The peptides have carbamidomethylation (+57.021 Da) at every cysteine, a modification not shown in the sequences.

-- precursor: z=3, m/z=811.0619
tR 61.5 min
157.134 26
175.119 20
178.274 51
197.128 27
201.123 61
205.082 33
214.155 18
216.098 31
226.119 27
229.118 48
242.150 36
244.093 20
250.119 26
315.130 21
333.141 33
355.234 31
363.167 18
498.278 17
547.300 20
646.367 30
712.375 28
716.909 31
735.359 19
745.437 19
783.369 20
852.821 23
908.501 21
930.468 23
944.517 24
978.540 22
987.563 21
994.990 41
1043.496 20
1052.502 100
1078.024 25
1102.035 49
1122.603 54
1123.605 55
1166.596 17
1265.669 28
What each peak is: no assignments
Candidate: none found
Measured neutral mass: 2430.164 Da

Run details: The sample comes from Saccharomyces cerevisiae. Recorded for this sample: run type: fraction series; material: purified MCM2-7 double hexamer-Sld3/Sld7 protein complex; treatment: BS3 crosslinking; dose: 5 mM BS3; extract: tryptic peptides, size exclusion enriched crosslinked peptides; fraction: SEC fraction 8. Digestion was done with trypsin. Acquisition instrument: Orbitrap Fusion Lumos.